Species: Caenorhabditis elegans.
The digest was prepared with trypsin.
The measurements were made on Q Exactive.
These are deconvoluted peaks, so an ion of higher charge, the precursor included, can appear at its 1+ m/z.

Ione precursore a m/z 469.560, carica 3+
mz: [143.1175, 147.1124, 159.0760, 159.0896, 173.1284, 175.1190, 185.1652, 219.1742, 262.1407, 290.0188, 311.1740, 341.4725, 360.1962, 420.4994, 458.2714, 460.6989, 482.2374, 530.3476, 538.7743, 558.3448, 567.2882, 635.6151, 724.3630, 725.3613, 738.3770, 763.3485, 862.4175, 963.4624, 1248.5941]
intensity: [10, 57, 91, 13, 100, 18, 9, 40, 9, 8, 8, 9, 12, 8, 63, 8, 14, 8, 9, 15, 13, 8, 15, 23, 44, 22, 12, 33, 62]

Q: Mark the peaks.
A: 147.1124 -> y1; 262.1407 -> y2; 763.3485 -> y6; 862.4175 -> y7; 963.4624 -> y8; 482.2374 -> y8(2+); 538.7743 -> y9(2+); 567.2882 -> y10(2+); 1248.5941 -> y11; 159.0760 -> b2

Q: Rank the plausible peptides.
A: SADGLTVDKEEDK
Confidence in the match: 99%

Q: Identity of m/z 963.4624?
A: The peak at m/z 963.4624 is assigned to y8, which represents the last 8 residues (TVDKEEDK), charge 1+.